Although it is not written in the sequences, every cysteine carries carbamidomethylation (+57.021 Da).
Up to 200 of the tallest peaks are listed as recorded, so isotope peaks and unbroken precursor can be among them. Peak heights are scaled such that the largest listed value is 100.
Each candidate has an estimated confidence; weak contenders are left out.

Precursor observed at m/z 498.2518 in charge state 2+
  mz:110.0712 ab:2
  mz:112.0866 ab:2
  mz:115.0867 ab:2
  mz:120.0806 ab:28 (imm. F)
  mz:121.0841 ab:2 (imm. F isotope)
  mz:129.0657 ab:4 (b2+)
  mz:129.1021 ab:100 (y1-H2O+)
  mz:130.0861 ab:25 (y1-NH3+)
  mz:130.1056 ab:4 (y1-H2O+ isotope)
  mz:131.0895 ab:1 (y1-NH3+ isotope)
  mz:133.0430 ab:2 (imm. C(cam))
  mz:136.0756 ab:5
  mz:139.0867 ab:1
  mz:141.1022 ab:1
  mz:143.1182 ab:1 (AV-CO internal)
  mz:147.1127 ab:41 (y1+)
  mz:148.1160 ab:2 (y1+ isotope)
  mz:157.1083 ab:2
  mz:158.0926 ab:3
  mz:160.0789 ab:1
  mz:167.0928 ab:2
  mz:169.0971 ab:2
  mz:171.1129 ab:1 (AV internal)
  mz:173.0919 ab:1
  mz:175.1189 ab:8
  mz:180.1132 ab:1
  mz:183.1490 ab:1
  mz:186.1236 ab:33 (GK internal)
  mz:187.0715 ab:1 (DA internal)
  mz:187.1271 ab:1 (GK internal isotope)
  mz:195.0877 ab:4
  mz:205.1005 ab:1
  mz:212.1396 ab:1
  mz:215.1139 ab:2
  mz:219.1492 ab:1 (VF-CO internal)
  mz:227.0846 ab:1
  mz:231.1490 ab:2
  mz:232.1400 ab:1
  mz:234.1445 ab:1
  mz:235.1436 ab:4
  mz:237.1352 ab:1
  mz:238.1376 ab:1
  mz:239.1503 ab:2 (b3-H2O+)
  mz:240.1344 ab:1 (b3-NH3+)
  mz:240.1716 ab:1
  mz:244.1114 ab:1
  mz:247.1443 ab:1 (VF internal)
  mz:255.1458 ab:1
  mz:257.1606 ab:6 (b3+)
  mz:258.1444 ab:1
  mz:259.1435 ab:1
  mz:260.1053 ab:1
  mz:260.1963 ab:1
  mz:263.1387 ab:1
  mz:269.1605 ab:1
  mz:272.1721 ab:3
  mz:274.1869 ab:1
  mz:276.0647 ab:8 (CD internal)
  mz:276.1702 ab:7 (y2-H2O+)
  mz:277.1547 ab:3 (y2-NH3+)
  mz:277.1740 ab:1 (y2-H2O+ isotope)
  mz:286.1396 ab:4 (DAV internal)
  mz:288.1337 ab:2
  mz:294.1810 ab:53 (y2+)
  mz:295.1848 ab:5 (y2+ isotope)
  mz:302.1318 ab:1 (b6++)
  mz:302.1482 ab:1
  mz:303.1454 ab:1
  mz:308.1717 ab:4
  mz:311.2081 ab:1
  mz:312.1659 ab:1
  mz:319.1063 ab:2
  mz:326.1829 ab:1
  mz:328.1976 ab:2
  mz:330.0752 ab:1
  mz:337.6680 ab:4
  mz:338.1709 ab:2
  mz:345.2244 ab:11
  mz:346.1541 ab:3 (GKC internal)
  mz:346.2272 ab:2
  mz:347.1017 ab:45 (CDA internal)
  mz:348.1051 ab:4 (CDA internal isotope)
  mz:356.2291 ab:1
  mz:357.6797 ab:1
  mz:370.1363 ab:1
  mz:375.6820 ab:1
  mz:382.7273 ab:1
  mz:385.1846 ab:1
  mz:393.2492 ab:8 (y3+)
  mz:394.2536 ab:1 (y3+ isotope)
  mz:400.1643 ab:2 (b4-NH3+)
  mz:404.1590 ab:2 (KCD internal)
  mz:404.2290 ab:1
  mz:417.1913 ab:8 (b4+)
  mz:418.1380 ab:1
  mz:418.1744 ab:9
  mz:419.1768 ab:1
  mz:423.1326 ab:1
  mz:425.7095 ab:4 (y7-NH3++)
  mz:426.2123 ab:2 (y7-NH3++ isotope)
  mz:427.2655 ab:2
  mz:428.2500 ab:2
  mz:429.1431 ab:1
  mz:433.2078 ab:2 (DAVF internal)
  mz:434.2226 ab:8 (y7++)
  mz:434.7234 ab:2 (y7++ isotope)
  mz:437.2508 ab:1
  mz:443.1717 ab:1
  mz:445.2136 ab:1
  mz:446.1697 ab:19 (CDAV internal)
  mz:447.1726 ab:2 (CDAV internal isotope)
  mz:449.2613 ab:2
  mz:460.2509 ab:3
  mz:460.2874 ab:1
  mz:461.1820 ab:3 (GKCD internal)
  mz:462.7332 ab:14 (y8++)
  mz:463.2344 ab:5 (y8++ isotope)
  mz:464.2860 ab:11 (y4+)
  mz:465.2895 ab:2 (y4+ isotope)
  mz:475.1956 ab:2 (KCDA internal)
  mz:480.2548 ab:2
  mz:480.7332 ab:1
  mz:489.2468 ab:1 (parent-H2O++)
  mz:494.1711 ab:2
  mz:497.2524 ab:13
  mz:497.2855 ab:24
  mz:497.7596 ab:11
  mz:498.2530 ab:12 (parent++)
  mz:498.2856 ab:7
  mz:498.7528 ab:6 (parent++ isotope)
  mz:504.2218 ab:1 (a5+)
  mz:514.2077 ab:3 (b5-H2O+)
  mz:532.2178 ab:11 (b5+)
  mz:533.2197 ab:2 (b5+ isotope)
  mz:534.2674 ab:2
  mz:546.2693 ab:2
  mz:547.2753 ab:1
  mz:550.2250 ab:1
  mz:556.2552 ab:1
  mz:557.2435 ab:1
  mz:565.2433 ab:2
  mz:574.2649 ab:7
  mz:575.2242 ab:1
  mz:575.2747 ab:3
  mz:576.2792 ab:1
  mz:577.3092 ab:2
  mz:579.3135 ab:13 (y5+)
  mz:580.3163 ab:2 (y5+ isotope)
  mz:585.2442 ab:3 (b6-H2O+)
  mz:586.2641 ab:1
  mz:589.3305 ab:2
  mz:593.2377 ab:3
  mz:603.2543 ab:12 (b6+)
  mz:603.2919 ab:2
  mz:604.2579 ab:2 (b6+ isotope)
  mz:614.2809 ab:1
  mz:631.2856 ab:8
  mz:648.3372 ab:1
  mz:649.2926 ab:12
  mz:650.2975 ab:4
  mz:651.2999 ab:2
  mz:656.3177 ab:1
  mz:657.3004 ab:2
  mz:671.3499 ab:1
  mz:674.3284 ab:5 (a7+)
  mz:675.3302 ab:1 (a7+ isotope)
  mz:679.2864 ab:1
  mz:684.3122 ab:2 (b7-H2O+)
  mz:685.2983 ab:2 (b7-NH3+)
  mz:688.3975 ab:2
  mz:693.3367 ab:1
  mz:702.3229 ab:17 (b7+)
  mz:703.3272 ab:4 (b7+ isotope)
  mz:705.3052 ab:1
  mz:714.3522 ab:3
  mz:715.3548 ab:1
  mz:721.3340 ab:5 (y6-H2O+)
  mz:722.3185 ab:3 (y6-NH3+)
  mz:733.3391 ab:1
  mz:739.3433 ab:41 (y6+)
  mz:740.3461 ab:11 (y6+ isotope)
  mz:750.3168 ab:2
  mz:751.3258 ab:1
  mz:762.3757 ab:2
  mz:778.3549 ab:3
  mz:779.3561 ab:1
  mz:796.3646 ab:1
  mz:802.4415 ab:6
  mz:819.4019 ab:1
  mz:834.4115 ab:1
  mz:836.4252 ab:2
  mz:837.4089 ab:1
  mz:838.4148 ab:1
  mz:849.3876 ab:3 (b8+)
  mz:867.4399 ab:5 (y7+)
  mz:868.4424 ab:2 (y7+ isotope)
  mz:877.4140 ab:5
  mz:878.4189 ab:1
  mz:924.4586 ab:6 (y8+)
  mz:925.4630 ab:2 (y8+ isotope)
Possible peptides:
- AGKCDAVFK | 99%
Formula: C43H70N12O13S; Theoretical neutral mass: 994.4906 Da; Share of listed intensity explained: 69%; From protein: Neuritin (NRN1, Q9NPD7); Species: Homo sapiens; Stretches of unproven order: none

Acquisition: The sample analysed here came from Homo sapiens. Sample conditions: clinical group: histologically normal; time: adult; material: frontal cortex; extract: basic reversed-phase peptide fractionation; method: basic reversed-phase fractionation, LTQ Orbitrap Elite; fraction: 18. Fragment ions were generated by HCD.